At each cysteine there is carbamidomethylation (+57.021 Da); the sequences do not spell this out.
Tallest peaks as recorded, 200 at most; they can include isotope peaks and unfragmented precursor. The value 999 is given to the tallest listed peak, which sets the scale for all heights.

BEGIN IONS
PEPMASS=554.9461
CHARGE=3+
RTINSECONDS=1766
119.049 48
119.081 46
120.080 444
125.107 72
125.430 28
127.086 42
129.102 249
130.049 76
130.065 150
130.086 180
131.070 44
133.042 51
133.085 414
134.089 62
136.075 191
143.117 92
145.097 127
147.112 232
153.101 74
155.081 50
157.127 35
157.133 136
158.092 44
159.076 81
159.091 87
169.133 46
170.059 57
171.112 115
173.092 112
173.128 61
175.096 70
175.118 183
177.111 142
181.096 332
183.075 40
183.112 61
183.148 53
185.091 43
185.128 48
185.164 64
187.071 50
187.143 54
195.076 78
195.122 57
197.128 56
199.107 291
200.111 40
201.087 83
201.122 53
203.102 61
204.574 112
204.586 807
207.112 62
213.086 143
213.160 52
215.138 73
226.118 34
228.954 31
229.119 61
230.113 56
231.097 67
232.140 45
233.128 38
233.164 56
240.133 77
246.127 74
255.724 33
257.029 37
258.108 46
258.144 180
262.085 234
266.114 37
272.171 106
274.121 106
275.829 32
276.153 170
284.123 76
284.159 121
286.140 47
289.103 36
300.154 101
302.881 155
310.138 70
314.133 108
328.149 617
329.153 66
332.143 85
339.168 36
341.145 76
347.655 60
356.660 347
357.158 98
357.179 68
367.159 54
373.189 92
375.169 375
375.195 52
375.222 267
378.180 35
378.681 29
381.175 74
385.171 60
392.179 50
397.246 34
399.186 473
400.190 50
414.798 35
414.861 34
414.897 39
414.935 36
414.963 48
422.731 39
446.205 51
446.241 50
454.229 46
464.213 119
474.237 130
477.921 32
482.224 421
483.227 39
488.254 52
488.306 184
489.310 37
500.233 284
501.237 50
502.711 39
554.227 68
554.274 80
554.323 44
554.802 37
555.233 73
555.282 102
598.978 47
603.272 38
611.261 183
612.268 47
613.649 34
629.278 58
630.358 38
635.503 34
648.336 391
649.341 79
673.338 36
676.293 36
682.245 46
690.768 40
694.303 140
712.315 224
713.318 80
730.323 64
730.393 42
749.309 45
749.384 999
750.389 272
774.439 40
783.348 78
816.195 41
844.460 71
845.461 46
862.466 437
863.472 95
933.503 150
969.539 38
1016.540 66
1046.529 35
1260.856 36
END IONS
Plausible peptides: {"(+42.01)-VGEATETALTCLVEK": "highly likely"}
Modified residues: acetylation on the N-terminus; Elemental formula: C70H119N17O27S; Theoretical neutral mass: 1661.8182 Da; Precursor error: -1.0 ppm; Bond coverage: 13 of 14; Order not shown by the fragments: V1-G2
Assigned peaks: 749.384 (y6) | 328.149 (b3) | 399.186 (b4) | 862.466 (y7) | 482.224 (b5-H2O) | 648.336 (y5) | 375.169 (internal-LTC) | 181.096 (b2-H2O) | 199.107 (b2) | 500.233 (b5) | 750.389 (y6 13C) | 375.222 (y3) | 129.102 (y1-H2O) | 262.085 (internal-TC) | 147.112 (y1) | 712.315 (b7-H2O) | 488.306 (y4) | 611.261 (b6-H2O) | 130.086 (y1-NH3) | 258.144 (y2-H2O) | 276.153 (y2) | 933.503 (y8) | 213.086 (internal-TE-H2O) | 157.133 (internal-AL-CO) | 474.237 (internal-TCLV) | 145.097 (internal-AT-CO) | 171.112 (a2) | 173.092 (internal-AT) | 314.133 (internal-TET-H2O) | 274.121 (internal-CL) | 300.154 (a3) | 357.158 (internal-LTC-H2O) | 863.472 (y7 13C) | 373.189 (internal-CLV) | 332.143 (internal-TET) | 201.087 (internal-EA) | 159.076 (internal-GE-CO) | 713.318 (b7-H2O 13C) | 649.341 (y5 13C) | 783.348 (b8-H2O) | 381.175 (b4-H2O) | 246.127 (internal-CL-CO) | 215.138 (internal-LT) | 844.460 (y7-H2O) | 310.138 (b3-H2O) | 231.097 (internal-TE) | 329.153 (b3 13C) | 1016.540 (y9-H2O) | 185.164 (internal-LV-CO) | 730.323 (b7) | 203.102 (internal-TE-CO) | 229.119 (internal-VE) | 629.278 (b6) | 197.128 (internal-LT-H2O) | 187.143 (internal-LT-CO) | 201.122 (internal-VE-CO) | 213.160 (internal-LV) | 375.195 (y6²⁺) | 488.254 (internal-LTCL) | 133.042 (immonium C(cam)) | 446.205 (internal-ALTC) | 400.190 (b4 13C) | 501.237 (b5 13C) | 155.081 (internal-AT-H2O) | 187.071 (internal-GE) | 185.128 (internal-AL) | 612.268 (b6-H2O 13C) | 258.108 (internal-GEA) | 845.461 (y7-H2O 13C) | 183.075 (internal-EA-H2O) | 200.111 (b2 13C) | 422.731 (y7-H2O²⁺) | 483.227 (b5-H2O 13C) | 489.310 (y4 13C)

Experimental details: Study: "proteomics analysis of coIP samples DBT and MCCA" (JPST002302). The analysed material came from Mus musculus. The sample: genotype: wild type; treatment: anti-MCCA antibody pull-down. The digestion used trypsin. MS/MS on Q Exactive, fragmentation by HCD.